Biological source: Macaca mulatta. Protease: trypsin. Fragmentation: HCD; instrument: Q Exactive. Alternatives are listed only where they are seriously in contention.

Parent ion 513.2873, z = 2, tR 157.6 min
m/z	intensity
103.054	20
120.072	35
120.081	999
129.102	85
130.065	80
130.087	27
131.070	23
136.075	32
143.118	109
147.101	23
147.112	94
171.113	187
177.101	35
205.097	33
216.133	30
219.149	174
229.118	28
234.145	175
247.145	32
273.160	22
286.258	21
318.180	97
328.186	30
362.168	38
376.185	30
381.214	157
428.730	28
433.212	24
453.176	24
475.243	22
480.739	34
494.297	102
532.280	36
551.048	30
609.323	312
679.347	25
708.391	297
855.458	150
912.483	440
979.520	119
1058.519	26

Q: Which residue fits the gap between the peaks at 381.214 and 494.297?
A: Delta = 113.083; match: leucine or isoleucine (L/I) (residue mass 113.084).

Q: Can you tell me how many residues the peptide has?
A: Residue count: 9.

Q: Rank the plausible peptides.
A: {"LGFVDLFSK": "99%"}

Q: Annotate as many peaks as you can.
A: 147.112 = y1; 234.145 = y2; 381.214 = y3; 494.297 = y4; 609.323 = y5; 708.391 = y6; 855.458 = y7; 912.483 = y8; 171.113 = b2; 318.180 = b3; 532.280 = b5; 129.102 = y1-H2O; 130.087 = y1-NH3; 216.133 = y2-H2O; 143.118 = a2; 177.101 = int(GF-CO); 205.097 = int(GF); 219.149 = int(FV-CO); 229.118 = int(DL); 247.145 = int(FV); 328.186 = int(VDL); 362.168 = int(FVD); 376.185 = int(DLF); 120.081 = immonium F

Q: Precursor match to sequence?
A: With a calculated m/z of 513.2869, the error comes to +0.7 ppm.